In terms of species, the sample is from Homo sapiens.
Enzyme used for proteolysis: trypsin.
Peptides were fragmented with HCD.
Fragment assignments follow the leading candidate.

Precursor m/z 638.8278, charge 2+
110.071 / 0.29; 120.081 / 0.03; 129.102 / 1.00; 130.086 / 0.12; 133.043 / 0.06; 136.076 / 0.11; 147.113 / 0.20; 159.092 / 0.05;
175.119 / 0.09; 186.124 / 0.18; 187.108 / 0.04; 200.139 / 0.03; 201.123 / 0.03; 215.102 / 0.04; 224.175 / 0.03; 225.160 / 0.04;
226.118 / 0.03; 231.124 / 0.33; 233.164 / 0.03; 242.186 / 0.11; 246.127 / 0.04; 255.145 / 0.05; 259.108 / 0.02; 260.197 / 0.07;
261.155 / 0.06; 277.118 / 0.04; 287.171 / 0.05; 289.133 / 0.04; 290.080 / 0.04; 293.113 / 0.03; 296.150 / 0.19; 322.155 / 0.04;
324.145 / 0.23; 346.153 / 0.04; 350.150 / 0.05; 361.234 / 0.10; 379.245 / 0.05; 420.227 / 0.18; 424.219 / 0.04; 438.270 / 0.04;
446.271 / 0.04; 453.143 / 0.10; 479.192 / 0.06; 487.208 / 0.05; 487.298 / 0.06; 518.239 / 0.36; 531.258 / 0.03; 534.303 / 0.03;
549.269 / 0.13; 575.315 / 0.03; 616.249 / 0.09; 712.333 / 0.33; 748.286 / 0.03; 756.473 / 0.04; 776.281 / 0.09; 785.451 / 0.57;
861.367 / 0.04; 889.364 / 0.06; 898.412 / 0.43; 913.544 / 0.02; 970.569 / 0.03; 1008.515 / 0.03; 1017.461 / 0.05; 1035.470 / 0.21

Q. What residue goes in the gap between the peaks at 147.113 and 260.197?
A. Subtraction gives 113.084, which matches the residue mass of leucine or isoleucine (L/I) (113.084).

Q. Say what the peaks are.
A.
| m/z | ion |
|---|---|
| 147.113 | y1 +K |
| 260.197 | y2 +L |
| 420.227 | y3 +C[Carbamidomethyl] |
| 549.269 | y4 +E |
| 712.333 | y5 +Y |
| 898.412 | y6 +W |
| 1035.470 | y7 +H |
| 518.239 | y7^2+ |
| 242.186 | b2 +LK |
| 379.245 | b3 +H |
| 1017.461 | b7 |
| 129.102 | y1-H2O |
| 130.086 | y1-NH3 |
| 531.258 | y4-H2O |
| 224.175 | b2-H2O |
| 225.160 | b2-NH3 |
| 361.234 | b3-H2O |
| 290.080 | internal EC[Carbamidomethyl] |
| 293.113 | internal YE |
| 296.150 | internal HW-CO |
| 322.155 | internal WY-CO |
| 324.145 | internal HW |
| 350.150 | internal WY |
| 453.143 | internal YEC[Carbamidomethyl] |
| 479.192 | internal WYE |
| 487.208 | internal HWY |
| 616.249 | internal HWYE |
| 110.071 | imm. H |
| 133.043 | imm. C(cam) |
| 136.076 | imm. Y |
| 159.092 | imm. W |

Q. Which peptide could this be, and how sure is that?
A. LKHWYEC[Carbamidomethyl]LK [0.99]

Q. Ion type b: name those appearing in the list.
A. b2, b3 and b7.

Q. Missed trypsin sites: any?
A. Total missed: 1 (after K2).

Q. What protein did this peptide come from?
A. Rabphilin-3A (RPH3A, Q9Y2J0), residues 665 to 673.